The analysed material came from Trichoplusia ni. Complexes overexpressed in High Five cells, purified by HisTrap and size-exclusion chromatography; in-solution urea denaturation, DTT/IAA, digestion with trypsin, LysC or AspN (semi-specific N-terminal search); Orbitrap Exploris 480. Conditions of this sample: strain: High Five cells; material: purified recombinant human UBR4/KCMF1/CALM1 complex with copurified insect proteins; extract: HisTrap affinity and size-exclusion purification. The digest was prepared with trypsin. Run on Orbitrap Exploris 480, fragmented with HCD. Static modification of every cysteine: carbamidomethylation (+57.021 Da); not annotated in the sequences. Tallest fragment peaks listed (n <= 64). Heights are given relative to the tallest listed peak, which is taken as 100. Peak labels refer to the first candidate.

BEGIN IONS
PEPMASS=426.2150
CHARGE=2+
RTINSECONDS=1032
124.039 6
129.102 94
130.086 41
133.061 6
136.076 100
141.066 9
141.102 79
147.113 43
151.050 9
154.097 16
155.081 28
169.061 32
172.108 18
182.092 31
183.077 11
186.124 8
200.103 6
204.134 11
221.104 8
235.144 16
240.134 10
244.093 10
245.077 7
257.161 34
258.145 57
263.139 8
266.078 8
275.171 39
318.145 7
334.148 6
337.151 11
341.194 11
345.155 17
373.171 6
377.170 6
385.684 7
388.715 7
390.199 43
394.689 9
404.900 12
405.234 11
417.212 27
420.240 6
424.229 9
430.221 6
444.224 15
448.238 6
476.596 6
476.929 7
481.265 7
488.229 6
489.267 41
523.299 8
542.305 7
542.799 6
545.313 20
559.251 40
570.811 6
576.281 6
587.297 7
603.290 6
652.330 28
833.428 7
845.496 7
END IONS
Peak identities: y1 (147.113), y2 (275.171), y3 (390.199), y4 (489.267), y5 (652.330), b2 (200.103), y1-H2O (129.102), y1-NH3 (130.086), y2-H2O (257.161), y2-NH3 (258.145), y3-NH3 (373.171), b2-H2O (182.092), b2-NH3 (183.077), b3-H2O (345.155), b4-H2O (444.224), b5-H2O (559.251), a2 (172.108), prec-H2O(2+) (417.212), internal-YV-CO (235.144), internal-DQ (244.093), internal-YV (263.139), imm Y (136.076)
Shortlist: {"QAYVDQK": "99%"}
Theoretical neutral mass: 850.4185 Da; Error: -3.6 ppm; Explained intensity: 61%; Bonds covered: 5 of 6; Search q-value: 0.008; Protein match: Protein 4.1 homolog isoform X1 (LOC113494423, A0A7E5VJS5); Residues: 835-841; Species: Trichoplusia ni; Neutral mass: 850.415 Da; Residues whose order the peaks leave open: Q1-A2